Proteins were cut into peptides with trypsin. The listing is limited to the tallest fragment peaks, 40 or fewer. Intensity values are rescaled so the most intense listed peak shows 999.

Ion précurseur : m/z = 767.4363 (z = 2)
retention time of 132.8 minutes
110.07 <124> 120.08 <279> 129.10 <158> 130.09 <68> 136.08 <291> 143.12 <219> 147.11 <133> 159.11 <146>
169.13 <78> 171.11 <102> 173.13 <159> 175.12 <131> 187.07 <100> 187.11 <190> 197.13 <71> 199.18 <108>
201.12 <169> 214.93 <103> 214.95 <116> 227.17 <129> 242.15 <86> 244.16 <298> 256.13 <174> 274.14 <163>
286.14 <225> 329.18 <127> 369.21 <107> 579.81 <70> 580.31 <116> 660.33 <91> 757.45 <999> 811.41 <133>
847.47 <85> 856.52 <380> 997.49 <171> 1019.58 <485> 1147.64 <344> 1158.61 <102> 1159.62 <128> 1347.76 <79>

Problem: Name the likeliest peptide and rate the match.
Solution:
1. SVSLQYVPTAILSR (almost certain)

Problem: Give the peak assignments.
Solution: 175.12 y1 | 757.45 y7 | 856.52 y8 | 1019.58 y9 | 1147.64 y10 | 1347.76 y12 | 187.11 b2 | 274.14 b3 | 256.13 b3-H2O | 369.21 b4-H2O | 660.33 b6-H2O | 159.11 a2 | 169.13 internal-VP-CO | 173.13 internal-SL-CO | 197.13 internal-VP | 199.18 internal-IL-CO | 201.12 internal-SL | 227.17 internal-IL | 242.15 internal-LQ | 329.18 internal-SLQ | 136.08 imm. Y